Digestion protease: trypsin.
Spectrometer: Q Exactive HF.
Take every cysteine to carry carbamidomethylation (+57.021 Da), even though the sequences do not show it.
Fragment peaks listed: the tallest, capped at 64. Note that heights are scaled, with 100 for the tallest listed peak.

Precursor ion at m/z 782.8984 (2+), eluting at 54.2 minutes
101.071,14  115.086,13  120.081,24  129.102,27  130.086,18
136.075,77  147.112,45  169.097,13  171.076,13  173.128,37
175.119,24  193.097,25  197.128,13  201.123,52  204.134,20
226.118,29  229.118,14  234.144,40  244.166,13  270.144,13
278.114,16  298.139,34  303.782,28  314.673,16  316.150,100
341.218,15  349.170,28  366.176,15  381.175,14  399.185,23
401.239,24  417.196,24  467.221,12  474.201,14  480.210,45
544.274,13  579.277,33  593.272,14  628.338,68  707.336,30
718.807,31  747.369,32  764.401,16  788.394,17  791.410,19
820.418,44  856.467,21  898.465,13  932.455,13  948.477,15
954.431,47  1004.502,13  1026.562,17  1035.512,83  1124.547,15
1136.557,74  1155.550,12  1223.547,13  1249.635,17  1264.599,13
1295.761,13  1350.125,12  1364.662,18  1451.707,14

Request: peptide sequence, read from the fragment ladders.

With m/z 782.8984 and charge 2+, the precursor has a neutral mass of 1563.782 Da.

y series, read from the C-terminus, beginning at water plus a proton (19.018):
y1 147.112: +128.094 = K
y2 234.144: +87.032 = S
y3 349.170: +115.026 = D
y4 480.210: +131.040 = M
y5 579.277: +99.067 = V
y6 707.336: +128.059 = Q
y7 820.418: +113.082 = L/I
y8 948.477: +128.059 = Q
y9 1035.512: +87.035 = S
y10 1136.557: +101.045 = T
y11 1249.635: +113.078 = L/I
y12 1364.662: +115.027 = D
y13 1451.707: +87.045 = S
What is left from the last y ion to MH+: 113.08 = L/I

With a proton (1.007) as the starting point, the b ladder from the N-terminus reads:
b2 201.123: +200.116 = a gap that could be L/I + S, or T + V
b3 316.150: +115.027 = D

This spectrum was matched to ISDLTSQLQVMDSK, which has a computed mass of 1563.781 Da. Telling L from I takes more than these masses.

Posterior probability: 99%
Annotated peaks:
- immonium Q, 101.071
- y(1)-H2O, 129.102
- y(1)-NH3, 130.086
- y(1), 147.112
- a(2), 173.128
- b(2), 201.123
- int DL, 229.118
- y(2), 234.144
- b(3)-H2O, 298.139
- b(3), 316.150
- int LQV, 341.218
- y(3), 349.170
- int SDLT, 417.196
- int QVMD, 474.201
- y(4), 480.210
- y(5), 579.277
- y(6), 707.336
- y(7), 820.418
- y(8), 948.477
- y(9), 1035.512
- y(10), 1136.557
- y(11), 1249.635
- y(12), 1364.662
- y(13), 1451.707